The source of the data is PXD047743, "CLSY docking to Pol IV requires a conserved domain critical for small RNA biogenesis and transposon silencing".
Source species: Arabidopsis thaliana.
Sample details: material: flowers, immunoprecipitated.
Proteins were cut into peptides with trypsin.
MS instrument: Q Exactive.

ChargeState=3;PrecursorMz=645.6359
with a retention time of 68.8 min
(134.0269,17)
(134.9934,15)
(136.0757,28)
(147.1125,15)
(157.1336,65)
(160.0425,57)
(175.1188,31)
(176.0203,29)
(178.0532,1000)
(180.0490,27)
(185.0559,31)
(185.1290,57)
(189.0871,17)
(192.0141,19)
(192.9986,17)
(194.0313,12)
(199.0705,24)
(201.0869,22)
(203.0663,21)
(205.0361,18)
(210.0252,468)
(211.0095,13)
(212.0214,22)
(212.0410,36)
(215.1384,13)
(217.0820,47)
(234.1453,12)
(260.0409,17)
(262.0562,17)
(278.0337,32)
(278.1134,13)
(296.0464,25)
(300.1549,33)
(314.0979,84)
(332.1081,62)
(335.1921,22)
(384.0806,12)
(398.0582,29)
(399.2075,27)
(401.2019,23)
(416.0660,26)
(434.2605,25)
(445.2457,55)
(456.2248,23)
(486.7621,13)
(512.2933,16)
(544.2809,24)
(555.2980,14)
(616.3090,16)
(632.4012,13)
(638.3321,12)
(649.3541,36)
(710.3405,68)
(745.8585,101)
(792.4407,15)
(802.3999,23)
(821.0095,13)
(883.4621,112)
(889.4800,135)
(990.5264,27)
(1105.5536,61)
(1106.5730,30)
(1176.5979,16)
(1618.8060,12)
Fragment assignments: 175.1188: y1, 399.2075: y3, 512.2933: y4, 649.3541: y5, 883.4621: y7, 616.3090: y10(2+), 710.3405: y12(2+), 745.8585: y13(2+), 802.3999: y14(2+), 203.0663: b2, 332.1081: b3, 185.0559: b2-18, 314.0979: b3-18, 136.0757: Imm-Y
Peptide call: DSEIAMGGYQPHHLSHR
P(correct): 99%
PTMs: none | Chemical formula: C82H123N27O26S | Monoisotopic mass: 1933.8853 Da | Explained intensity: 19% | Observed mass: 1933.886 Da | Residues the ladder does not order: D1-S2, M6-G7, G8-Q10, P11-H12, S15-H16